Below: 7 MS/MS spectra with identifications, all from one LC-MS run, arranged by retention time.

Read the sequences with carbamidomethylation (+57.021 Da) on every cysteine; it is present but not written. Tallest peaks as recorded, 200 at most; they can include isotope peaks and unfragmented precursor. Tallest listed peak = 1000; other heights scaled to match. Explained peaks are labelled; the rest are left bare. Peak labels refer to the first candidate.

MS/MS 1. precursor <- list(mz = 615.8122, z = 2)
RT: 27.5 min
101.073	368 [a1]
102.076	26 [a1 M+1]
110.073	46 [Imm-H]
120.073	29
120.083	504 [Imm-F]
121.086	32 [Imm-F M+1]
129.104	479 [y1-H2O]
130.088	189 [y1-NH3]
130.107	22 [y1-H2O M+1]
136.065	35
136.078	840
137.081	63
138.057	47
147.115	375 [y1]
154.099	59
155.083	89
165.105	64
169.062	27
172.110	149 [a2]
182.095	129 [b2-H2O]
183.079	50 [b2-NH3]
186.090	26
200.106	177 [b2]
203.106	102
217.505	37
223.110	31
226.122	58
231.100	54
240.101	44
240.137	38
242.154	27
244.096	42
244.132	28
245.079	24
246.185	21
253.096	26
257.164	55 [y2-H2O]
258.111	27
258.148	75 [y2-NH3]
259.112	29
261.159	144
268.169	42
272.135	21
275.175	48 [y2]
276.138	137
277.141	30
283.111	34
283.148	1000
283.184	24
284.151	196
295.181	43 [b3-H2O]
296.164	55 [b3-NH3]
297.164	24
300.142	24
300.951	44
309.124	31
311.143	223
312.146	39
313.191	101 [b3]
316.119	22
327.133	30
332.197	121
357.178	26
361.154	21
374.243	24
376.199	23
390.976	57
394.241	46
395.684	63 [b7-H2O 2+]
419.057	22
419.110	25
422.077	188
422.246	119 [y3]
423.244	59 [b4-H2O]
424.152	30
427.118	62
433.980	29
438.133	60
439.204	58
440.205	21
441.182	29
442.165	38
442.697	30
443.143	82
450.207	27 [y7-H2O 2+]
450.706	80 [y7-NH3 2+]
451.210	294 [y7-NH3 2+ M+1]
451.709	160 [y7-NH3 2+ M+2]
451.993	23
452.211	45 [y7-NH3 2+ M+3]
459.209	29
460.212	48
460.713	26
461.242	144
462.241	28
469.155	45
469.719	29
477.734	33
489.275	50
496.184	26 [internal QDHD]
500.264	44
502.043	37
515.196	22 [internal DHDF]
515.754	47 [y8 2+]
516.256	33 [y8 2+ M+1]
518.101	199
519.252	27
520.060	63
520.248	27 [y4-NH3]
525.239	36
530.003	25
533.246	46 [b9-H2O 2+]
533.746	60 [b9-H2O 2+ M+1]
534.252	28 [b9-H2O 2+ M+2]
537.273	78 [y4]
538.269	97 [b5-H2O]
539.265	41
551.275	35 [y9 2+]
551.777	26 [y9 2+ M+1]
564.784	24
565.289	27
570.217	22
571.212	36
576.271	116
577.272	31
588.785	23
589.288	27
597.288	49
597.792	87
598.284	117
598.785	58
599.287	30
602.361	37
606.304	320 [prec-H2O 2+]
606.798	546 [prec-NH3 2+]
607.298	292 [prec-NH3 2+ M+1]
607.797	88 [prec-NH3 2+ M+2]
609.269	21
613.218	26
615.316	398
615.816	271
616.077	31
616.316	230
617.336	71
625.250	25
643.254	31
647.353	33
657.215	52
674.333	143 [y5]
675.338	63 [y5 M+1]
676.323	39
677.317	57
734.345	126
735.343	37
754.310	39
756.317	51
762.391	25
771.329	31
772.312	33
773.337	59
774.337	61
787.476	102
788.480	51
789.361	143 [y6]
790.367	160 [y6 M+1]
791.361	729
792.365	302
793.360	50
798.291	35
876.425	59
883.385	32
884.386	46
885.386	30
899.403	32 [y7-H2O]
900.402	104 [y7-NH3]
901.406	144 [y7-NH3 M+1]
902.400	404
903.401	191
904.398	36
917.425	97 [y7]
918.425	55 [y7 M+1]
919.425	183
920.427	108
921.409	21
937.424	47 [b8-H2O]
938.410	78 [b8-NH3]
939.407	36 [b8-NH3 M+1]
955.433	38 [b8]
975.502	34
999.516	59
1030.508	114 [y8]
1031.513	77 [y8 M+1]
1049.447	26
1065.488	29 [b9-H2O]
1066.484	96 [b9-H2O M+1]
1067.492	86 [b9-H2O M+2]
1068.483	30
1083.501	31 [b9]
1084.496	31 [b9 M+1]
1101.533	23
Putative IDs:
1) QAIQDHDFQK at M+1 - 99%
Mods: none | Intensity explained: 40% | Protein: diphosphomevalonate decarboxylase (mvaD, A0A2R8A3M6) | Organism: Carnobacterium divergens | Order not shown by the fragments: none

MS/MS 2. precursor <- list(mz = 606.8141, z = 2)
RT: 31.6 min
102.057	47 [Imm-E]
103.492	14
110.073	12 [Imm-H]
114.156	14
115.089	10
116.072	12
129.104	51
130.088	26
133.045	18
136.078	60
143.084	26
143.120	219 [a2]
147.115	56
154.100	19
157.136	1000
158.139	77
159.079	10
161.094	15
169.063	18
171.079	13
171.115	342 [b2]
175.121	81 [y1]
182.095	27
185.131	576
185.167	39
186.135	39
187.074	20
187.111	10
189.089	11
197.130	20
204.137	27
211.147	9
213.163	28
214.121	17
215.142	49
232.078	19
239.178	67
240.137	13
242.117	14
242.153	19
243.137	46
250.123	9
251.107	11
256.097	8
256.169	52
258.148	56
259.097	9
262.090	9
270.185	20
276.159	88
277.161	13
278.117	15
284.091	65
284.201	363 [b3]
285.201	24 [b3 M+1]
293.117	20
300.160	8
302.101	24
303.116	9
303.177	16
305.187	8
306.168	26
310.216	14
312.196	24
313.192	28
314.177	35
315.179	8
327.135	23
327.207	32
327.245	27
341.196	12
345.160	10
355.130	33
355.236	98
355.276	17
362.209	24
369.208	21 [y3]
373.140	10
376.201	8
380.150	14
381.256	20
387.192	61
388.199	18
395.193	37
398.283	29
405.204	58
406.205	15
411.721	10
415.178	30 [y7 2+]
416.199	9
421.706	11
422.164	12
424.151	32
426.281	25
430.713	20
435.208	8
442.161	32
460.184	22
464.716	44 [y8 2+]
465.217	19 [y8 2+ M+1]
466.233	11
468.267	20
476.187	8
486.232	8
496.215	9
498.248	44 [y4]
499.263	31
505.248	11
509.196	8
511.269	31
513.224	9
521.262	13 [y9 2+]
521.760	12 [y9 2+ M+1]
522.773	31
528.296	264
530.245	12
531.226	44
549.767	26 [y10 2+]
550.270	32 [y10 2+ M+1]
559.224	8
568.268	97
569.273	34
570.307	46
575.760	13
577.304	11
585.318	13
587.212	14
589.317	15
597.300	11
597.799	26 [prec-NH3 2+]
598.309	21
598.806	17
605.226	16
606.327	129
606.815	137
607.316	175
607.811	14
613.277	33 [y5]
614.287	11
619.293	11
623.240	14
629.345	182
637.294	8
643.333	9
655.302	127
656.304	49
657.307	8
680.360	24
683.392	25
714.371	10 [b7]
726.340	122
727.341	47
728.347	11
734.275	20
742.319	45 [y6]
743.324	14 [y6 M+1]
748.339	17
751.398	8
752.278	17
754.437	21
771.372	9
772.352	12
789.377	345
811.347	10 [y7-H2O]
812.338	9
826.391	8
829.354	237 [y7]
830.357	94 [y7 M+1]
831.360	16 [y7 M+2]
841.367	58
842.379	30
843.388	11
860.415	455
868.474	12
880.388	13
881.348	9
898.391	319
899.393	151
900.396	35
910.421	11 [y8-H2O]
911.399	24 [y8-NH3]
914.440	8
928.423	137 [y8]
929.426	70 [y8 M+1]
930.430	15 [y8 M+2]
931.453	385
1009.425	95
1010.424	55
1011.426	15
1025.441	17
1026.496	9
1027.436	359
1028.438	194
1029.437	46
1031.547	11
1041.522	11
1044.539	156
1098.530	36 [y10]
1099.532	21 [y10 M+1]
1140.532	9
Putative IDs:
1) IGIVSEDEGHR at M+1 - 99%
Mods: none | Intensity explained: 20% | Order not shown by the fragments: G9-H10

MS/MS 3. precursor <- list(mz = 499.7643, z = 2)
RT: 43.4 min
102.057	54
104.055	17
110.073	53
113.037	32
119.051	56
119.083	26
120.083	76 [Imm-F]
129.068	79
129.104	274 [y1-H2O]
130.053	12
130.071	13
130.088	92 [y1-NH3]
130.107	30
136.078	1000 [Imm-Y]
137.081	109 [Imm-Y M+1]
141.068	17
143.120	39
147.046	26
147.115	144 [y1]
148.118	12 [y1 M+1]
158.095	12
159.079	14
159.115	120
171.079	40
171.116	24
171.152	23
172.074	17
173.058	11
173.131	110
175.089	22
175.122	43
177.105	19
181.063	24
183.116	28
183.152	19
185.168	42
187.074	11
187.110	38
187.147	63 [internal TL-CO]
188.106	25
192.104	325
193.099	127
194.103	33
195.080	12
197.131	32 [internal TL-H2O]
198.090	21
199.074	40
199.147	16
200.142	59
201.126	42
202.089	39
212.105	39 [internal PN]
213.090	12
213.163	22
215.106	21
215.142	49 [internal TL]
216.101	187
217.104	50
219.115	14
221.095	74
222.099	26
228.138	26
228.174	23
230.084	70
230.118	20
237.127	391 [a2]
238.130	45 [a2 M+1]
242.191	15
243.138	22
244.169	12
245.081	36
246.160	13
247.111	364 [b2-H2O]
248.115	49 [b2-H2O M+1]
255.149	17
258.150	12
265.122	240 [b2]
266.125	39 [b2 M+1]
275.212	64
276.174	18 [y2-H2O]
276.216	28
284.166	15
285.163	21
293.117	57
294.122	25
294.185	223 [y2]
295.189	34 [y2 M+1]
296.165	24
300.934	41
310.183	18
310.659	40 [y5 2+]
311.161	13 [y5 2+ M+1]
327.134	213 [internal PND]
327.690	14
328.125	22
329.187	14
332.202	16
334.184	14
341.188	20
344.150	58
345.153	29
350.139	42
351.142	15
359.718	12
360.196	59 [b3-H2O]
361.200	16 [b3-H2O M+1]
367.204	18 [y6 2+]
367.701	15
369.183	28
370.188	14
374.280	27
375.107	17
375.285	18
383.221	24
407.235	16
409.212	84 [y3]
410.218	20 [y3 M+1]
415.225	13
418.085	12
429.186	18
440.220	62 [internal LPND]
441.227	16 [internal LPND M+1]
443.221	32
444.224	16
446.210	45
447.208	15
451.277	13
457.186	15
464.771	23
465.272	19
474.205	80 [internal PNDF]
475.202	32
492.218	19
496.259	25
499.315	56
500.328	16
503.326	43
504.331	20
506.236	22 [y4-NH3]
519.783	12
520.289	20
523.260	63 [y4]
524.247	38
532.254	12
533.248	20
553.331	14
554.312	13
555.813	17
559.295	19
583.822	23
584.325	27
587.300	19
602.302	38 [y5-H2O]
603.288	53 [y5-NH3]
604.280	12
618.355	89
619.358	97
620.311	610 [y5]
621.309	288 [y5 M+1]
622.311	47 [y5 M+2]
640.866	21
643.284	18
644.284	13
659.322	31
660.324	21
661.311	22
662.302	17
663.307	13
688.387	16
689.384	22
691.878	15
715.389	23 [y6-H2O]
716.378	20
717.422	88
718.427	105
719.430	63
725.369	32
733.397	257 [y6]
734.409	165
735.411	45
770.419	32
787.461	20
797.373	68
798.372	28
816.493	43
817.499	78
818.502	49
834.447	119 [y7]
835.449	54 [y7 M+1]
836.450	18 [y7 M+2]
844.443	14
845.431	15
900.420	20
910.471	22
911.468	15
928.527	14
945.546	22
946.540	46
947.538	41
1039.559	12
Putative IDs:
1) YTLPNDFK at M+1 - 99%
Mods: none | Intensity explained: 51% | Protein: Class I SAM-dependent rRNA methyltransferase (CKN69_12865, A0A2R8A2A3) | Organism: Carnobacterium divergens | Order not shown by the fragments: none

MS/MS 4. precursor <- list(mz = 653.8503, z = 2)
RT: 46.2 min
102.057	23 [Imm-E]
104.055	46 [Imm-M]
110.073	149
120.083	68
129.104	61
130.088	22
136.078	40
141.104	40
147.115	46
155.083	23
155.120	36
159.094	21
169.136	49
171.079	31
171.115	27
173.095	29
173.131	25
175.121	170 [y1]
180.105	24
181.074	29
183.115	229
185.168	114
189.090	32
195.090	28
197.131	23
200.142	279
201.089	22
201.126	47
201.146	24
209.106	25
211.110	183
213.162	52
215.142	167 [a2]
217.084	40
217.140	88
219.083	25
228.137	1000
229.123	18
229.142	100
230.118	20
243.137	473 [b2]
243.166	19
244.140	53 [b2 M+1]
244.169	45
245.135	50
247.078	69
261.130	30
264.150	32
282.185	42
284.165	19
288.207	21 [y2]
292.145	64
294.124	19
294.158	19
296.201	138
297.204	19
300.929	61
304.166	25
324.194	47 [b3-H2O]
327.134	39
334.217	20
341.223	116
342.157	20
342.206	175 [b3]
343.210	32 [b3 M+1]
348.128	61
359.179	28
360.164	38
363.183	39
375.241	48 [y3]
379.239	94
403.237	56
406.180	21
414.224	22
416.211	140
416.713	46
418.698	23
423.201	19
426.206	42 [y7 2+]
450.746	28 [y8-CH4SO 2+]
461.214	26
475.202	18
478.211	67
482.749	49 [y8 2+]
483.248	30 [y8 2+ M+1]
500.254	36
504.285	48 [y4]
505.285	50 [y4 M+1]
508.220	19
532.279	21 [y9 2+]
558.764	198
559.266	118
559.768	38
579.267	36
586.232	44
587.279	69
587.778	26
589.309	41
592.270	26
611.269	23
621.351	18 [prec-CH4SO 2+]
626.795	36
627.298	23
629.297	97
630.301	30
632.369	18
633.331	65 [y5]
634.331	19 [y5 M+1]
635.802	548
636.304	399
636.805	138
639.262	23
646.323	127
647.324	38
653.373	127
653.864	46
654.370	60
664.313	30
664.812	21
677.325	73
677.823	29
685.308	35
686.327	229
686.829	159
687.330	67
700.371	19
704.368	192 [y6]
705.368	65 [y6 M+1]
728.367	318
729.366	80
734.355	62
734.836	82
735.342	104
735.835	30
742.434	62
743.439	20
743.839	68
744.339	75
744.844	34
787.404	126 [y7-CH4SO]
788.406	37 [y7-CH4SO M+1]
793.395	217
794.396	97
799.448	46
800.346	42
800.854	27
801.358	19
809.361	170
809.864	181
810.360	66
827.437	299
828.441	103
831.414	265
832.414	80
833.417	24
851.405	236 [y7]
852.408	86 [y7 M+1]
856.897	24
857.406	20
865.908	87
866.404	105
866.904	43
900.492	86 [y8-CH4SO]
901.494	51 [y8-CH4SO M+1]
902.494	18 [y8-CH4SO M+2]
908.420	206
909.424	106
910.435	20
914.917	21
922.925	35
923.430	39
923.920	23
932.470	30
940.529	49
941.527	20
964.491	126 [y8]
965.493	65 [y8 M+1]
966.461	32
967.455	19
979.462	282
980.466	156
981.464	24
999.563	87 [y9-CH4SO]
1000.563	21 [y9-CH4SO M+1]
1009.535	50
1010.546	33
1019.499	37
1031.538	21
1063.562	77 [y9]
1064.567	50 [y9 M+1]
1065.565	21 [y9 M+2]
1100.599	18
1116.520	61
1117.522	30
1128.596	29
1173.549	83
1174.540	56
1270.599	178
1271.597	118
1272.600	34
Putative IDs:
1) LEVIM(ox)AEESLR at M+1 - 99%
Mods: oxidation on M5 | Intensity explained: 19% | Protein: Protein translocase subunit SecA (secA, A0A2R7ZY25) | Organism: Carnobacterium divergens | Order not shown by the fragments: L1-E2

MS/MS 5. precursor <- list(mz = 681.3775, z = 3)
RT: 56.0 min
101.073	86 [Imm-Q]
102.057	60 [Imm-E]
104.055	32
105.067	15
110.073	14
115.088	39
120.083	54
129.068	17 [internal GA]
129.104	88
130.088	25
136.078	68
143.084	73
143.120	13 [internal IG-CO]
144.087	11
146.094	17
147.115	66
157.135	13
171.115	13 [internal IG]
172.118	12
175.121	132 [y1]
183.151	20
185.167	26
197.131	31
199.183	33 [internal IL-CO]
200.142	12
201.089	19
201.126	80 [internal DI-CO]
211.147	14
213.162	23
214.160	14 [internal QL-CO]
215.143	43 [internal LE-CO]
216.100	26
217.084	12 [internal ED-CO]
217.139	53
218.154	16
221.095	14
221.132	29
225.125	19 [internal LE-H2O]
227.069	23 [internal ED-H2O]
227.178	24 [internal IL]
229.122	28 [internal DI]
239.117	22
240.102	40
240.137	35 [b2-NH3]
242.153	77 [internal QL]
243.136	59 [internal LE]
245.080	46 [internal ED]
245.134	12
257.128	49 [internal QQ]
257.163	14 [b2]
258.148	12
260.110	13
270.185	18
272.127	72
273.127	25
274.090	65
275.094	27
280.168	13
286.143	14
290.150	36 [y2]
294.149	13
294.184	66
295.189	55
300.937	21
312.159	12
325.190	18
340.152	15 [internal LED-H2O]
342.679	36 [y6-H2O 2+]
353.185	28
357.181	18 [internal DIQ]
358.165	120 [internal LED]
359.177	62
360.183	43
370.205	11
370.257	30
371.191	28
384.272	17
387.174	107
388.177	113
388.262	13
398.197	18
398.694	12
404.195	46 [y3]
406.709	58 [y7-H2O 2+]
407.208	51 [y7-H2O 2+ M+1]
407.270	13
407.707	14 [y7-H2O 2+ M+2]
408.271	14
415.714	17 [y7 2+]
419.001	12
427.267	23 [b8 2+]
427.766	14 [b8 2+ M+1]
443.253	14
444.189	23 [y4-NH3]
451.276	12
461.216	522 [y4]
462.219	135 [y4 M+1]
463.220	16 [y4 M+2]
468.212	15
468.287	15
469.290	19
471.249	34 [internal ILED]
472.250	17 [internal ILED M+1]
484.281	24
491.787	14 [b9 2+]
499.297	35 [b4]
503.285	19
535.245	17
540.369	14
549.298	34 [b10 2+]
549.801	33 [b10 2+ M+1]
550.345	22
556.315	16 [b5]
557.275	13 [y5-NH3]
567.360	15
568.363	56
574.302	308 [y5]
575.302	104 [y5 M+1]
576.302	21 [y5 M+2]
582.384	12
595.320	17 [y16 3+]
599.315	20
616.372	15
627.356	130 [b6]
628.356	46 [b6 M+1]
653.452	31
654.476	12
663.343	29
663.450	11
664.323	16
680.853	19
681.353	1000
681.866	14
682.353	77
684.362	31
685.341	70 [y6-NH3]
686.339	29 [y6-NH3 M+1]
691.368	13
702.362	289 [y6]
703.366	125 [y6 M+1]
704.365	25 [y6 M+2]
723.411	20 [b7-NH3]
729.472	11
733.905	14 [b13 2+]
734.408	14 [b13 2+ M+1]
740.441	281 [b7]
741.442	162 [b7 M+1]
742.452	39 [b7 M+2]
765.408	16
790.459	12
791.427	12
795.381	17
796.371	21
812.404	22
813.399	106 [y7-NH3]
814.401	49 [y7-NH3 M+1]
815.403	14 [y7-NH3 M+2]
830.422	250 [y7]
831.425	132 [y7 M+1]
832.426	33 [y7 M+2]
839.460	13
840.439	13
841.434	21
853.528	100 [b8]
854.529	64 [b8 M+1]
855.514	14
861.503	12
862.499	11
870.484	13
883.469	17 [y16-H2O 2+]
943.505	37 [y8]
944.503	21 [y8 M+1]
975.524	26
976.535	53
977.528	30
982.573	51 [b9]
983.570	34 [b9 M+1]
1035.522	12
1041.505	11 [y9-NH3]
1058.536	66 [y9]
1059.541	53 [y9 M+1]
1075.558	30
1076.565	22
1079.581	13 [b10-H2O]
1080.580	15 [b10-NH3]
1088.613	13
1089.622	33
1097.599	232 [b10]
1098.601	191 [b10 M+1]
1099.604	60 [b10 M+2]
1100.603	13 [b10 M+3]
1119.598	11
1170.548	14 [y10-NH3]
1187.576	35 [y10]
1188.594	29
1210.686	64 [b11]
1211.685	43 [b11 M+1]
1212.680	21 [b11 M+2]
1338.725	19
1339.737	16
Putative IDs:
1) KQLEGAILEDIQQIGNDR at M+2 - 99%
Mods: none | Intensity explained: 59% | Protein: Rqc2 homolog RqcH (rqcH, A0A2R8A0A1) | Organism: Carnobacterium divergens | Order not shown by the fragments: K1-Q2, L3-E4

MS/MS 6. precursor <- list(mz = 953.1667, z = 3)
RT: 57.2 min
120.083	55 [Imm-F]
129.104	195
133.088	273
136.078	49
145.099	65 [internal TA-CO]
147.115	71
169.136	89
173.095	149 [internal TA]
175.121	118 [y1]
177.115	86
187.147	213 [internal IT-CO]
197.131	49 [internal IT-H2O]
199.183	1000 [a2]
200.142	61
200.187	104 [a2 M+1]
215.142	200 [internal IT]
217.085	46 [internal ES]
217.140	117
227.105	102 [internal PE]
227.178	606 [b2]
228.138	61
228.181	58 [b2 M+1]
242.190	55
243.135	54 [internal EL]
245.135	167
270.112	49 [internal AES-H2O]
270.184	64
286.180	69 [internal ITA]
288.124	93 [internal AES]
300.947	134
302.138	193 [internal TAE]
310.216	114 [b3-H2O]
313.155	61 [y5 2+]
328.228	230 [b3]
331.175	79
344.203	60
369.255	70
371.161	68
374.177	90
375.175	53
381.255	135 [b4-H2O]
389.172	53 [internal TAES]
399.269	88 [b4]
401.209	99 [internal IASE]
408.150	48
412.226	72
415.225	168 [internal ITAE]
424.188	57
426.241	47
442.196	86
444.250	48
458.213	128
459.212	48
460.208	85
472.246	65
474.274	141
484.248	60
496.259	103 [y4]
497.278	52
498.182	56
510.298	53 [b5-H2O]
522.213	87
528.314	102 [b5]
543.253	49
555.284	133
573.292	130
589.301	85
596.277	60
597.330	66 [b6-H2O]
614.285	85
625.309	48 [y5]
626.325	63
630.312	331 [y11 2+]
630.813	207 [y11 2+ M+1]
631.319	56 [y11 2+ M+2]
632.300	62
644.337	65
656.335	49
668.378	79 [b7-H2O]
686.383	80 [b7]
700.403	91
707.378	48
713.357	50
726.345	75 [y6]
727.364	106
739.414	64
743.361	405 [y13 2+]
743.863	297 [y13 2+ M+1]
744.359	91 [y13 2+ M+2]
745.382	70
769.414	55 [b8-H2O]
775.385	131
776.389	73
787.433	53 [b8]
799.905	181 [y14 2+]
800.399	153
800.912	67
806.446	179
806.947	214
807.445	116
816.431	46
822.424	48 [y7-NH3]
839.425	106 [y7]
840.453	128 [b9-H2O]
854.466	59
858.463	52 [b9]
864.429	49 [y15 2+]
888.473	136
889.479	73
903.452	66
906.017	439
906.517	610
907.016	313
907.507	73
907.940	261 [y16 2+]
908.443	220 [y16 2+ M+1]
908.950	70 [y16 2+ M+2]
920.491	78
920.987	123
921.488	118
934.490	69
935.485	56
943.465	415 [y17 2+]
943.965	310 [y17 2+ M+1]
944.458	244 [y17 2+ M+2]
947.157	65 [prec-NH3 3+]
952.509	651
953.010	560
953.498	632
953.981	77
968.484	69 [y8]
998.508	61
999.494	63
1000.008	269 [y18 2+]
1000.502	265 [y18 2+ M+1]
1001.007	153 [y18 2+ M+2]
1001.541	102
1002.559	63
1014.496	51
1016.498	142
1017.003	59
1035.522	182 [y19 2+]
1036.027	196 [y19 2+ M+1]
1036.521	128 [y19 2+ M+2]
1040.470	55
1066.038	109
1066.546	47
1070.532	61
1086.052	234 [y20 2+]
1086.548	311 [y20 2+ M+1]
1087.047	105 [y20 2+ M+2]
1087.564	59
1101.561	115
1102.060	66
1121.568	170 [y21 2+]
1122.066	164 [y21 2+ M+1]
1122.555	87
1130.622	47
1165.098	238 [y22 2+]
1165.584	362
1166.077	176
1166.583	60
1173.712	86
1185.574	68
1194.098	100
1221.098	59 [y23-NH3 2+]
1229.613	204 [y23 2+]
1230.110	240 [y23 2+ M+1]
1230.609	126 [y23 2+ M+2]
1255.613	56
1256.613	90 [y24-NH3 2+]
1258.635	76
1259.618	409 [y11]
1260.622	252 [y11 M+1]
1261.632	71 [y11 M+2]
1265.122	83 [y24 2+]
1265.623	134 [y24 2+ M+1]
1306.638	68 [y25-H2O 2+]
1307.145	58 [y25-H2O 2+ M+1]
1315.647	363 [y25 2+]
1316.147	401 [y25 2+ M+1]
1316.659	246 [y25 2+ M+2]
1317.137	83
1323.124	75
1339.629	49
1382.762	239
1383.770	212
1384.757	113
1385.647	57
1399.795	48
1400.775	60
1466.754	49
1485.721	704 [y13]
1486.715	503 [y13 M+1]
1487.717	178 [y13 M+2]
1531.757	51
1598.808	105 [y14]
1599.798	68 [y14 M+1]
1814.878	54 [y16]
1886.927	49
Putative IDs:
1) IITAESATAIASELPEPGHELTESFSR at M+1 - 99%
Mods: none | Intensity explained: 55% | Protein: Helicase SNF2 (CKN69_09400, A0A7Z8CYR9) | Organism: Carnobacterium divergens | Order not shown by the fragments: P15-E16, P17-H19, S24-S26

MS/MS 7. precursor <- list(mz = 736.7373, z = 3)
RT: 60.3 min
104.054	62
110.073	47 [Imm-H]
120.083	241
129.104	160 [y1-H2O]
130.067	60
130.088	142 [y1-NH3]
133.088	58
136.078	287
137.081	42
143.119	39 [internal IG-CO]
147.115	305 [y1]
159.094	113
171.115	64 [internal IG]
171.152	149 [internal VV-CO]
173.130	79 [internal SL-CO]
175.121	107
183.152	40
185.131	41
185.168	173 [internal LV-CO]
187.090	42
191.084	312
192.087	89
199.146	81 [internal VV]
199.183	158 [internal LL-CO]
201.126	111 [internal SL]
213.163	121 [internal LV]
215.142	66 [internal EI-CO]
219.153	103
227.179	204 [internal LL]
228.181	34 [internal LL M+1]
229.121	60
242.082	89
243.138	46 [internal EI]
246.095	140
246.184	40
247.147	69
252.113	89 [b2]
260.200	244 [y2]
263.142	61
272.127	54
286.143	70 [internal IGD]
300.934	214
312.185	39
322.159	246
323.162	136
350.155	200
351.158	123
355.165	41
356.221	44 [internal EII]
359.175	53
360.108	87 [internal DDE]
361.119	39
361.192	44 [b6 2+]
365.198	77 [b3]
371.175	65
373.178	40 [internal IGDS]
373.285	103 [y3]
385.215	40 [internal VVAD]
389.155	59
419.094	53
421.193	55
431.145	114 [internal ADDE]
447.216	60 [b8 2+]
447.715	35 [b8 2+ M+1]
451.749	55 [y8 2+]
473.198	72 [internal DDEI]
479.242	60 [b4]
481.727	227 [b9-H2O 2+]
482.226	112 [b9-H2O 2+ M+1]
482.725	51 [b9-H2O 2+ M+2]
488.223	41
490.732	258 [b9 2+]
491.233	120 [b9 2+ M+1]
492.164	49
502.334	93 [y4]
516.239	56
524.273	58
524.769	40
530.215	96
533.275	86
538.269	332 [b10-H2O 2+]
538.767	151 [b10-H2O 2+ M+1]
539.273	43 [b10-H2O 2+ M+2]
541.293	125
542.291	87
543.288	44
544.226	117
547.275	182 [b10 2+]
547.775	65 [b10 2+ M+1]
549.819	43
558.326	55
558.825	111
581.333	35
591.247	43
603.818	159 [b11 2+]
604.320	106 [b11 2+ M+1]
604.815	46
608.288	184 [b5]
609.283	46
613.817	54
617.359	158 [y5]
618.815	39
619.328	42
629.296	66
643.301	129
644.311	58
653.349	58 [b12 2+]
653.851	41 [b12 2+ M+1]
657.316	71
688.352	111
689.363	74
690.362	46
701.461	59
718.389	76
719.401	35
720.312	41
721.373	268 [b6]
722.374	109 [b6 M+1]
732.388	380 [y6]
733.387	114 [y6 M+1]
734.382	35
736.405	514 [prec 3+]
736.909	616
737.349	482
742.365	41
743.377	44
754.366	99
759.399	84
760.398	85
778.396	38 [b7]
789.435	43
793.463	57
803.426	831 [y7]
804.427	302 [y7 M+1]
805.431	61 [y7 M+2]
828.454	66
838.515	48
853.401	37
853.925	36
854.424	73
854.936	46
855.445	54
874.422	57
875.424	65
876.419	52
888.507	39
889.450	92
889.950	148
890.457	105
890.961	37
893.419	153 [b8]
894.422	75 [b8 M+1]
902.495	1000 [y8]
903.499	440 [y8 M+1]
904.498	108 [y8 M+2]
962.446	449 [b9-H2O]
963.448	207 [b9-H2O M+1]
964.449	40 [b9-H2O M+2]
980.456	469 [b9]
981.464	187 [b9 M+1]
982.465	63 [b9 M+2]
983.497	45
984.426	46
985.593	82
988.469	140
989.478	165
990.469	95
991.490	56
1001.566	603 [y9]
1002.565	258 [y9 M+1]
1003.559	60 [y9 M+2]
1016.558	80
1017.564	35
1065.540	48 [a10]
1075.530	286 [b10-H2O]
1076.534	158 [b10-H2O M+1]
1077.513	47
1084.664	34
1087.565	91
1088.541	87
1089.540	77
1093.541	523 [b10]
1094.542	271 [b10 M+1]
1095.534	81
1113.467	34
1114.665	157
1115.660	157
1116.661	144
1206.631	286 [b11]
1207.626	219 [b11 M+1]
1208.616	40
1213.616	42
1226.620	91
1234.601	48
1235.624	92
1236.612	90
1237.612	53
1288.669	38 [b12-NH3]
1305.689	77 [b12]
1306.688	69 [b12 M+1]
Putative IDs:
1) NHLNEIGDSLLVVADDEIIK at M+1 - 99%
Mods: none | Intensity explained: 58% | Order not shown by the fragments: N1-H2

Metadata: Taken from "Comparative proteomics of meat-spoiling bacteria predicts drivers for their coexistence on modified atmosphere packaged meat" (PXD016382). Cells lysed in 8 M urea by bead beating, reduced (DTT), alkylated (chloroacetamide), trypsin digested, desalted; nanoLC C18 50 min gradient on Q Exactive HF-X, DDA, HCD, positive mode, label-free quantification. Experimental condition: material: bacterial cells; medium: meat simulation medium; time: exponential growth phase. The protease here was trypsin. Instrument used: Q Exactive HF-X. Fragmentation used: HCD.